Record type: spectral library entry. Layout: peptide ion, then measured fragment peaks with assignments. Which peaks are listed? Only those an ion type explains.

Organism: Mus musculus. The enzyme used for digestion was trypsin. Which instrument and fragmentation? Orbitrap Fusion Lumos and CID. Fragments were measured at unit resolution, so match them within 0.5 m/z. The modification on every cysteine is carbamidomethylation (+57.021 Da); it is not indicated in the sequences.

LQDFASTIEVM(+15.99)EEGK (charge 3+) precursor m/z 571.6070
354.8 24 y6(2+)
357.2 23 b3
410.3 18 y7-18(2+)
429.8 87 b8-18(2+)
438.7 48 b8(2+)
462.3 37 y4
475.8 32 y8(2+)
503.3 22 b9(2+)
504.2 27 b4
609.3 51 y5
708.3 56 y6
709.4 32 y6+i
736.5 25 y13(2+)
745.4 35 b7-18
763.3 37 b7
837.4 100 y7
838.3 50 y7+i
876.6 26 b8
1005.4 24 b9
Confidence in the match: 99%